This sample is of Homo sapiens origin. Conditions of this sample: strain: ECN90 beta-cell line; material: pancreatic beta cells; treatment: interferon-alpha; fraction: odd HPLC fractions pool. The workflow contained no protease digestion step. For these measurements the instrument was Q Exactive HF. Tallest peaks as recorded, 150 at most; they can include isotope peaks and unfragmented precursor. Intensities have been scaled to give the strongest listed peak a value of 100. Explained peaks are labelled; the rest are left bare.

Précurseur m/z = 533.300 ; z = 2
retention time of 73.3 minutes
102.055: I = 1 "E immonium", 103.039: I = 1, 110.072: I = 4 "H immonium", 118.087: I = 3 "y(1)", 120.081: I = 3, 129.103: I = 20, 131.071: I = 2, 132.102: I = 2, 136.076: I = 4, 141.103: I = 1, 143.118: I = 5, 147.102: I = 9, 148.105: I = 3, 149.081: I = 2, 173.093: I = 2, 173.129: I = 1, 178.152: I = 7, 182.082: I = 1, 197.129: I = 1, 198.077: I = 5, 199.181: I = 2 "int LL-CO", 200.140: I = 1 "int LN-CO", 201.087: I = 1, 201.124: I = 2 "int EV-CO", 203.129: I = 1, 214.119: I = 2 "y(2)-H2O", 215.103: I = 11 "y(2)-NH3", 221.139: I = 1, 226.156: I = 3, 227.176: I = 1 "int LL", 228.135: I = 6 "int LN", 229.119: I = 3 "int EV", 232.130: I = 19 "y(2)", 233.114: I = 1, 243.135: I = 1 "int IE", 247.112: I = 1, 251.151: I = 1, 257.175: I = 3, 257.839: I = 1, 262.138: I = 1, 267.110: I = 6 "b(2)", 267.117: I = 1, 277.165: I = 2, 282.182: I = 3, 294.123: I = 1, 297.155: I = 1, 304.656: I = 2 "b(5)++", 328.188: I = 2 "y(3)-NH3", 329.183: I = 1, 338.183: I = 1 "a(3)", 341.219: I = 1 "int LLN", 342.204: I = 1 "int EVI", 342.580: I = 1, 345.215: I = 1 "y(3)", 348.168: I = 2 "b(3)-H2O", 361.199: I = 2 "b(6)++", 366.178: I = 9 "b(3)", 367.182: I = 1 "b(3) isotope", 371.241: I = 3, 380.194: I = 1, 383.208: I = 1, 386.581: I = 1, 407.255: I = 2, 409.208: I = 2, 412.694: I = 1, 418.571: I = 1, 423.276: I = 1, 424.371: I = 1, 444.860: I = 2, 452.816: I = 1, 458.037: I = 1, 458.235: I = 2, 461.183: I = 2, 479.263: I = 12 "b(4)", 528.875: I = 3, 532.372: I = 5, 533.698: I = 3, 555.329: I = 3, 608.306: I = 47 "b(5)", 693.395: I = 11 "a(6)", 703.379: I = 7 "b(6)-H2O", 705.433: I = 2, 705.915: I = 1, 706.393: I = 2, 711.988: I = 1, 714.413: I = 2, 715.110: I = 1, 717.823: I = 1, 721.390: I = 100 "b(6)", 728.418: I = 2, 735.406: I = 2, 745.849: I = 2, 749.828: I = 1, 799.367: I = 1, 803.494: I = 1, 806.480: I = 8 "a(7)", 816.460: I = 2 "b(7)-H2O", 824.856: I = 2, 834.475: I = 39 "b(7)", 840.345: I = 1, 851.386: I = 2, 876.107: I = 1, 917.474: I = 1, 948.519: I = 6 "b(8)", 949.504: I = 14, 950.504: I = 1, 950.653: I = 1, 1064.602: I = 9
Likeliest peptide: HEVIELLNV
Posterior probability: 0.99
Other contenders: none
Calculated monoisotopic mass: 1064.5866 Da
Intensity explained: 64%
Bonds covered: 7 of 8
From protein: Zinc finger protein 618 (ZNF618, Q5T7W0)
Residues: 659-667
Organism: Homo sapiens
Precursor neutral mass: 1064.585 Da